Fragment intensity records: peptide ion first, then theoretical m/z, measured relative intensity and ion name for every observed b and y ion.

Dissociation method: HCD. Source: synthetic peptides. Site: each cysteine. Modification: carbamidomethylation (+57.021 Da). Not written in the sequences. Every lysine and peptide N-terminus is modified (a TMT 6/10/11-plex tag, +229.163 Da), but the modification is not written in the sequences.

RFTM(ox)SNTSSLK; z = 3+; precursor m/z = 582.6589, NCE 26
193.639 <5> (b1++)
245.184 <3> (y2++)
267.173 <5> (b2++)
288.700 <6> (y3++)
317.697 <5> (b3++)
332.216 <6> (y4++)
376.276 <92> (y1)
382.739 <4> (y5++)
386.271 <4> (b1)
391.215 <15> (b4++)
434.731 <12> (b5++)
489.360 <58> (y2)
491.753 <48> (b6++)
542.276 <100> (b7++)
576.392 <80> (y3)
585.792 <74> (b8++)
629.308 <54> (b9++)
663.424 <98> (y4)
685.850 <34> (b10++)
764.472 <39> (y5)
878.514 <8> (y6)
965.547 <8> (y7)
982.498 <7> (b6)
1083.545 <6> (b7)

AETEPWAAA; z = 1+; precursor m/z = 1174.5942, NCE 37
301.207 <43> (b1)
418.208 <1> (y4)
430.250 <90> (b2)
515.261 <5> (y5)
531.298 <70> (b3)
660.340 <100> (b4)
757.393 <29> (b5)
943.472 <19> (b6)
1014.509 <10> (b7)
1085.547 <3> (b8)

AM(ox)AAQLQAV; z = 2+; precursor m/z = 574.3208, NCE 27
118.086 <6> (y1)
189.123 <17> (y2)
301.207 <1> (b1)
317.182 <6> (y3)
430.266 <3> (y4)
448.243 <5> (b2)
519.280 <11> (b3)
590.317 <29> (b4)
718.376 <100> (b5)
831.460 <34> (b6)
959.518 <16> (b7)
1030.555 <2> (b8)

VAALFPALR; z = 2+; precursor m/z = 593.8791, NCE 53
175.119 <69> (y1)
288.203 <10> (y2)
329.239 <38> (b1)
359.240 <2> (y3)
400.276 <64> (b2)
456.293 <15> (y4)
471.313 <100> (b3)
584.397 <45> (b4)
603.361 <4> (y5)
716.445 <1> (y6)
731.465 <10> (b5)
787.482 <1> (y7)
858.520 <3> (y8)